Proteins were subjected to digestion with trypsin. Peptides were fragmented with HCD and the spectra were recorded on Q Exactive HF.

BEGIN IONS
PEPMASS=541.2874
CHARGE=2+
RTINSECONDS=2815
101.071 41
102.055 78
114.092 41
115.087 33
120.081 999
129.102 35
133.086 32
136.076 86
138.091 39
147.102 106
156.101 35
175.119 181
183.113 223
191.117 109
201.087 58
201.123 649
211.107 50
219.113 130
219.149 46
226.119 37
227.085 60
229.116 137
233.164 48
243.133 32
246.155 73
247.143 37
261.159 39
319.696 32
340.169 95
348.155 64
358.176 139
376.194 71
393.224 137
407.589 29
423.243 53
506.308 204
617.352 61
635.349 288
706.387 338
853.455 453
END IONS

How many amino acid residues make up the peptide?
9 residues.

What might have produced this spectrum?
EVFAEIFAR
Confidence in the match: 0.99

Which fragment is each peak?
- y1, 175.119
- y2, 246.155
- y3, 393.224
- y4, 506.308
- y5, 635.349
- y6, 706.387
- y7, 853.455
- b2, 229.116
- b2-H2O, 211.107
- b3-H2O, 358.176
- a1, 102.055
- a2, 201.123
- internal FA-CO, 191.117
- internal AE, 201.087
- internal FA, 219.113
- internal VF-CO, 219.149
- internal IF-CO, 233.164
- internal EI, 243.133
- internal VF, 247.143
- internal IF, 261.159
- internal FAE, 348.155
- imm(F), 120.081